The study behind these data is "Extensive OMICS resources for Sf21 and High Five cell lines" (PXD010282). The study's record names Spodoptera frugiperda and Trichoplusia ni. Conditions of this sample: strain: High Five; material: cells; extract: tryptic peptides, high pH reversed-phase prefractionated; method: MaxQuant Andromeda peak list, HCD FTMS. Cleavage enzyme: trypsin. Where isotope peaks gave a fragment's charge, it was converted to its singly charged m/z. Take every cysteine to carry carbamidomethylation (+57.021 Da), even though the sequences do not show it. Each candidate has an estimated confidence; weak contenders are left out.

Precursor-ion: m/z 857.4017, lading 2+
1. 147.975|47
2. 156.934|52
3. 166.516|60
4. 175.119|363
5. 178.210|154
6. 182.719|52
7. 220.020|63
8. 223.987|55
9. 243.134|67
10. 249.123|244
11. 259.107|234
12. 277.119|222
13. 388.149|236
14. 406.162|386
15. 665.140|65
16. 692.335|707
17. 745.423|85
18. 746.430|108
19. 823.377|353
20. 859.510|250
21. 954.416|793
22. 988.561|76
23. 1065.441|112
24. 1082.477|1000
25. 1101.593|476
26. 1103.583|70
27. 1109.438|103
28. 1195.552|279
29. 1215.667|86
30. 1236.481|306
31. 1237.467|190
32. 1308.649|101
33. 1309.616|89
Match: EFELLQMMPASFDR [very high, 99%]
Modifications: none | Calculated monoisotopic mass: 1712.7902 Da | Precursor mass error: -0.8 ppm | Bonds covered: 8 of 13 | Protein: protein-tyrosine-phosphatase (LOC113497970, A0A7E5VZB1) | Neutral mass: 1712.789 Da | Residues whose order the peaks leave open: E1-F2, P9-D13
Fragment ions: 175.119 = y1; 243.134 = internal EL; 249.123 = a2; 259.107 = b2-H2O; 277.119 = b2; 388.149 = b3-H2O; 406.162 = b3; 692.335 = y6; 823.377 = y7; 954.416 = y8; 1065.441 = y9-NH3; 1082.477 = y9; 1195.552 = y10; 1308.649 = y11